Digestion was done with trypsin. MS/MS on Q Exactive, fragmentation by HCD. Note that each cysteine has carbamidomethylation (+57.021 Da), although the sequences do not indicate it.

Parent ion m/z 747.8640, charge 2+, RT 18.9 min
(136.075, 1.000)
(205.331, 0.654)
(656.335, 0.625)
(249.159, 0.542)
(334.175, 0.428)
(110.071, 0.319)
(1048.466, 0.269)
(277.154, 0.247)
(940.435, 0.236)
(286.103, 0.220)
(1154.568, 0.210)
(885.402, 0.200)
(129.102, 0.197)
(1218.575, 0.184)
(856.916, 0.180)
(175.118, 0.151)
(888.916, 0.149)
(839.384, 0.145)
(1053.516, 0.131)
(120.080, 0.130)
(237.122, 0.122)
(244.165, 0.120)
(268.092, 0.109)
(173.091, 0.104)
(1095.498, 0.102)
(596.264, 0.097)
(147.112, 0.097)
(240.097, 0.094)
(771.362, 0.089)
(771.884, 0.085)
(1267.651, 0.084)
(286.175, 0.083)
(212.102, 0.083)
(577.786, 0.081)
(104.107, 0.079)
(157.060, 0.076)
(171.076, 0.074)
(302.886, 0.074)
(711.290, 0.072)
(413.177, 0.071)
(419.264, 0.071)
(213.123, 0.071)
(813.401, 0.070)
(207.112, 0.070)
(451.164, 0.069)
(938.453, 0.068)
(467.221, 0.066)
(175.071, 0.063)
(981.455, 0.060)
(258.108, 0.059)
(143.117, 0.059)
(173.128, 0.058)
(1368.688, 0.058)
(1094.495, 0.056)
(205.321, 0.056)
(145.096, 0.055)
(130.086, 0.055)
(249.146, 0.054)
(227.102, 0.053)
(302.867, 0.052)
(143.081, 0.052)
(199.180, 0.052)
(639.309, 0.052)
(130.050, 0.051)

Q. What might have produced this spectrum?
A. {"YLGLYNDPNSNPK": "99%"}

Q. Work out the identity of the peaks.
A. Imm-Y 136.075 | y6 656.335 | a2 249.159 | b3 334.175 | y9 1048.466 | b2 277.154 | y8 885.402 | y1-H2O 129.102 | y11 1218.575 | b7 839.384 | y2 244.165 | y1 147.112 | y7 771.362 | int(PN) 212.102 | int(PNSN) 413.177 | y1-NH3 130.086 | y6-NH3 639.309

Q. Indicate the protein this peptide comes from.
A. Electrogenic aspartate/glutamate antiporter SLC25A12, mitochondrial (Slc25a12, Q8BH59), residues 43 to 55.

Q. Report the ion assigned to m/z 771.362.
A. The ion y7 gives the peak at m/z 771.362; it corresponds to the last 7 residues (DPNSNPK), charge 1+.

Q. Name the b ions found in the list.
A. b2, b3 and b7.